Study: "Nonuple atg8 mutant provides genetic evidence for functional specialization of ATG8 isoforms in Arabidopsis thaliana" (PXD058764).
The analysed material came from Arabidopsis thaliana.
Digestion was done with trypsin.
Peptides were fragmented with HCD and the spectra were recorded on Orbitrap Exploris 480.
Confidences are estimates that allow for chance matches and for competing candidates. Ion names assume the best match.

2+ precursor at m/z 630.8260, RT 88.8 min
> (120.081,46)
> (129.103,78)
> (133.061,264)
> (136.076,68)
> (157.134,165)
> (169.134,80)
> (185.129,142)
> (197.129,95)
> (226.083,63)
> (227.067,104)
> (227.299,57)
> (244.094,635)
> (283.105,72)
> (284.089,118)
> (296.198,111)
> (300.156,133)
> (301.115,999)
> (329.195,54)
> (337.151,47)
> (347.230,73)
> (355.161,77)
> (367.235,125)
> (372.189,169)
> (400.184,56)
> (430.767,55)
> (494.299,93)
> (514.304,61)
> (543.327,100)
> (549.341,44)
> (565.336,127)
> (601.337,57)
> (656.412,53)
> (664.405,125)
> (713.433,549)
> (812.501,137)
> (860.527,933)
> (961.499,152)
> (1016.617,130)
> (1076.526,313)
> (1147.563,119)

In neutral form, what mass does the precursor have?
Taking the proton mass 1.00728 off the m/z and then multiplying by 2 gives 1259.637 Da.

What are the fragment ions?
713.433 y(7)+
1076.526 y(10)+
157.134 a(2)+
961.499 y(9)+
185.129 b(2)+
812.501 y(8)+
300.156 b(3)+
1147.563 y(11)+
543.327 y(5)+
329.195 y(3)+
656.412 y(6)+

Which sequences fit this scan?
LADC(+45.99)VGLTLGPR, 99%

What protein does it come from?
Chaperonin 60 subunit alpha 1, chloroplastic (CPN60A1, P21238), residues 68 to 79; it is shared, with other genes numbering 1.

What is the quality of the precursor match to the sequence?
We calculate m/z 630.8256, so the error is +0.7 ppm.

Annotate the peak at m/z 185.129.
It is b(2)+ at m/z 185.129: the first 2 residues (LA), charge 1+.

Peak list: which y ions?
y3, y5, y6, y7, y8, y9, y10 and y11.